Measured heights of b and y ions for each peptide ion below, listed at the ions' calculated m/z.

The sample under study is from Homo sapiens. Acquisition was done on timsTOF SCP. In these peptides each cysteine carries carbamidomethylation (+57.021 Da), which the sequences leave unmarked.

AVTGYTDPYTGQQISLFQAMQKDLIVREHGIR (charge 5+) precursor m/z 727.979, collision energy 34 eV
329.182 -> 4101 "b4"
482.283 -> 2878 "y4"
490.293 -> 1583 "y8^2"
492.245 -> 2086 "b5"
546.835 -> 8129 "y9^2"
593.293 -> 2878 "b6"
604.349 -> 6044 "y10^2"
611.326 -> 2446 "y5"
668.396 -> 4675 "y11^2"
708.320 -> 4748 "b7"
732.426 -> 4101 "y12^2"
767.427 -> 2446 "y6"
797.946 -> 9999 "y13^2"
805.373 -> 2446 "b8"
833.464 -> 5898 "y14^2"
866.495 -> 2949 "y7"
897.494 -> 4963 "y15^2"
971.028 -> 5541 "y16^2"
1027.570 -> 5541 "y17^2"
1069.484 -> 648 "b10"
1071.086 -> 7768 "y18^2"

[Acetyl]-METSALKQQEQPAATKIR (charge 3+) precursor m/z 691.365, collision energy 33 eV
303.101 -> 2320 "b2"
378.740 -> 422 "y7^2"
404.149 -> 1941 "b3"
517.346 -> 1857 "y4"
562.218 -> 2447 "b5"
588.383 -> 2868 "y5"
594.782 -> 2658 "b10^2"
659.420 -> 4558 "y6"
675.302 -> 1857 "b6"
755.939 -> 2068 "y13^2"
756.473 -> 9999 "y7"
791.457 -> 2025 "y14^2"
834.973 -> 2363 "y15^2"
884.531 -> 2109 "y8"
885.497 -> 1139 "y16^2"
1013.574 -> 1224 "y9"
1141.632 -> 1688 "y10"

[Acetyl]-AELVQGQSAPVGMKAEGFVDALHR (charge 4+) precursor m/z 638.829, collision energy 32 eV
243.098 -> 8217 "b2"
312.178 -> 1047 "y2"
356.182 -> 9999 "b3"
455.250 -> 1047 "b4"
496.299 -> 3925 "y4"
522.267 -> 2617 "y9^2"
611.326 -> 3403 "y5"
621.833 -> 4084 "y11^2"
640.330 -> 3247 "b6"
687.353 -> 4921 "y12^2"
710.394 -> 6440 "y6"
715.864 -> 2251 "y13^2"
765.398 -> 3247 "y14^2"
813.925 -> 3664 "y15^2"
849.443 -> 3298 "y16^2"
857.463 -> 1832 "y7"
892.959 -> 3979 "y17^2"
914.484 -> 1256 "y8"
985.499 -> 1099 "y19^2"
1043.527 -> 2461 "y9"
1114.564 -> 1256 "y10"

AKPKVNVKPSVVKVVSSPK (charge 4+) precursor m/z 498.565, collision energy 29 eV
244.166 -> 7143 "y2"
331.198 -> 5605 "y3"
372.734 -> 9999 "y7^2"
418.230 -> 8788 "y4"
517.298 -> 3515 "y5"
525.327 -> 4174 "b10^2"
563.845 -> 8022 "y11^2"
616.366 -> 5273 "y6"
624.395 -> 8461 "b12^2"
843.530 -> 3515 "y8"

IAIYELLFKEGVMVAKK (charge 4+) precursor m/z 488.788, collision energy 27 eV
275.208 -> 6806 "y2"
346.245 -> 9999 "y3"
445.313 -> 5136 "y4"
576.354 -> 4860 "y5"
675.422 -> 2500 "y6"
681.913 -> 6249 "y12^2"
732.444 -> 5834 "y7"
746.434 -> 8056 "y13^2"
827.965 -> 7363 "y14^2"
861.486 -> 2778 "y8"

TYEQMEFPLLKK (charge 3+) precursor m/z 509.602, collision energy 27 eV
265.118 -> 6904 "b2"
275.208 -> 4336 "y2"
299.718 -> 6371 "y5^2"
388.292 -> 4514 "y3"
503.294 -> 5219 "y8^2"
598.429 -> 9999 "y5"
631.844 -> 5488 "y10^2"
745.497 -> 4868 "y6"
874.540 -> 2301 "y7"
929.371 -> 3628 "b7"
1133.639 -> 2744 "y9"

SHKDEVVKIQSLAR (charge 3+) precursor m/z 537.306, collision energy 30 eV
225.098 -> 3737 "b2"
246.156 -> 2778 "y2"
353.193 -> 5151 "b3"
408.259 -> 3081 "y7^2"
446.272 -> 9999 "y4"
457.793 -> 2981 "y8^2"
462.251 -> 3838 "b8^2"
468.220 -> 3332 "b4"
518.793 -> 4646 "b9^2"
571.848 -> 1010 "y10^2"
574.331 -> 6767 "y5"
582.822 -> 2575 "b10^2"
597.263 -> 6313 "b5"
629.362 -> 3737 "y11^2"
687.415 -> 1970 "y6"
693.409 -> 3737 "y12^2"
696.331 -> 2171 "b6"
718.399 -> 2827 "b13^2"
795.400 -> 505 "b7"
815.510 -> 2929 "y7"
914.578 -> 2221 "y8"
923.495 -> 2575 "b8"

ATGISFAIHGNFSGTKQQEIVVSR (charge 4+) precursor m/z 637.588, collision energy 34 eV
262.151 -> 3750 "y2"
343.198 -> 3264 "b4"
361.219 -> 1944 "y3"
430.230 -> 2568 "b5"
460.288 -> 1736 "y4"
543.817 -> 5278 "y9^2"
573.372 -> 7431 "y5"
594.341 -> 4514 "y10^2"
648.335 -> 1528 "b7"
666.367 -> 1805 "y12^2"
680.836 -> 4792 "b14^2"
702.414 -> 3332 "y6"
731.360 -> 2084 "b15^2"
739.902 -> 3471 "y13^2"
795.407 -> 2917 "b16^2"
825.434 -> 9999 "y15^2"
830.473 -> 4028 "y7"
893.963 -> 3889 "y16^2"
950.505 -> 3681 "y17^2"
958.532 -> 3681 "y8"
1086.627 -> 1250 "y9"
1103.074 -> 4096 "y20^2"
1187.674 -> 2917 "y10"

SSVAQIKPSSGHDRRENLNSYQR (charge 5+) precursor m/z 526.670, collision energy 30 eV
274.140 -> 5898 "b3"
303.178 -> 1428 "y2"
473.235 -> 3105 "b5"
553.273 -> 3291 "y4"
586.320 -> 5029 "b6"
590.297 -> 9999 "y9^2"
590.309 -> 5654 "b12^2"
667.316 -> 3974 "y5"
668.347 -> 3415 "y10^2"
780.400 -> 6025 "y6"
958.460 -> 3354 "y16^2"
1023.485 -> 1305 "y8"

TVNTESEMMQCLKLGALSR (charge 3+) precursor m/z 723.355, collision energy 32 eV
262.151 -> 4509 "y2"
315.166 -> 4836 "b3"
372.740 -> 7787 "y7^2"
375.235 -> 4509 "y3"
416.214 -> 4099 "b4"
429.282 -> 7211 "y8^2"
446.272 -> 2213 "y4"
503.294 -> 9916 "y5"
509.297 -> 8359 "y9^2"
545.257 -> 6801 "b5"
573.327 -> 4917 "y10^2"
616.378 -> 9999 "y6"
632.289 -> 1639 "b6"
638.847 -> 6391 "y11^2"
704.367 -> 2868 "y12^2"
744.473 -> 5737 "y7"
761.331 -> 1721 "b7"
768.888 -> 5000 "y13^2"
812.404 -> 8525 "y14^2"
857.557 -> 1885 "y8"
876.926 -> 1885 "y15^2"
927.450 -> 8031 "y16^2"
984.471 -> 1803 "y17^2"
1017.587 -> 3115 "y9"
1023.412 -> 4179 "b9"
1145.646 -> 1803 "y10"
1151.471 -> 3361 "b10"

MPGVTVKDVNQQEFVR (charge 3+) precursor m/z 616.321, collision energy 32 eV
274.187 -> 3518 "y2"
286.122 -> 3332 "b3"
357.204 -> 1605 "b7^2"
385.190 -> 2964 "b4"
414.718 -> 3579 "b8^2"
421.256 -> 6235 "y3"
460.733 -> 6293 "y7^2"
464.252 -> 4321 "b9^2"
521.273 -> 7592 "b10^2"
550.298 -> 9999 "y4"
567.781 -> 3332 "y9^2"
585.303 -> 2900 "b11^2"
585.307 -> 4011 "b6"
631.828 -> 2778 "y10^2"
649.332 -> 5615 "b12^2"
678.357 -> 3703 "y5"
681.362 -> 4567 "y11^2"
731.886 -> 4321 "y12^2"
781.420 -> 5063 "y13^2"
806.416 -> 4692 "y6"
809.931 -> 4753 "y14^2"
858.457 -> 4135 "y15^2"
920.458 -> 7470 "y7"
1019.527 -> 1111 "y8"

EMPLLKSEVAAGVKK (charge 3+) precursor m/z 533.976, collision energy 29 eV
261.090 -> 4677 "b2"
275.208 -> 3625 "y2"
336.724 -> 4970 "y7^2"
374.276 -> 2925 "y3"
400.223 -> 4970 "b7^2"
431.298 -> 1228 "y4"
444.761 -> 5087 "y9^2"
471.227 -> 4619 "b4"
502.335 -> 4502 "y5"
508.809 -> 4794 "y10^2"
565.351 -> 3332 "y11^2"
573.372 -> 4970 "y6"
621.893 -> 3100 "y12^2"
670.419 -> 9999 "y13^2"
672.440 -> 6899 "y7"
735.939 -> 3274 "y14^2"
801.483 -> 3274 "y8"
888.515 -> 3332 "y9"
1016.610 -> 2573 "y10"

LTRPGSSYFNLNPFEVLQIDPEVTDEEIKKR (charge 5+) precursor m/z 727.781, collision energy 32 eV
272.700 -> 7997 "y4^2"
371.240 -> 714 "b3"
401.743 -> 5073 "y6^2"
431.309 -> 785 "y3"
505.259 -> 857 "b9^2"
509.780 -> 7641 "y8^2"
544.393 -> 3928 "y4"
559.314 -> 6357 "y9^2"
562.280 -> 5000 "b10^2"
612.346 -> 4213 "b6"
618.822 -> 9999 "b11^2"
623.836 -> 3999 "y10^2"
672.362 -> 4785 "y11^2"
673.436 -> 2285 "y5"
675.844 -> 4643 "b12^2"
699.378 -> 1285 "b7"
729.875 -> 2571 "y12^2"
786.417 -> 6215 "y13^2"
797.904 -> 6713 "b14^2"
802.478 -> 2428 "y6"
850.447 -> 3999 "y14^2"
862.426 -> 3928 "b15^2"
862.442 -> 4714 "b8"
906.989 -> 4428 "y15^2"
911.960 -> 3357 "b16^2"
917.505 -> 3928 "y7"
956.523 -> 3501 "y16^2"
1009.510 -> 4213 "b9"
1018.553 -> 2929 "y8"

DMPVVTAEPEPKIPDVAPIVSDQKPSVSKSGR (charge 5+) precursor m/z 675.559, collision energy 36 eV
247.075 -> 4148 "b2"
319.172 -> 1477 "y3"
344.127 -> 5058 "b3"
409.230 -> 4489 "y8^2"
443.196 -> 3181 "b4"
447.267 -> 3069 "y4"
473.277 -> 3921 "y9^2"
534.299 -> 3069 "y5"
537.307 -> 3750 "y10^2"
633.368 -> 3750 "y6"
638.336 -> 2898 "y12^2"
687.870 -> 511 "y13^2"
720.400 -> 3239 "y7"
744.412 -> 1080 "y14^2"
792.939 -> 9999 "y15^2"
817.453 -> 2898 "y8"
877.992 -> 4148 "y17^2"
945.548 -> 2215 "y9"
1073.606 -> 1136 "y10"
1374.734 -> 2386 "y13"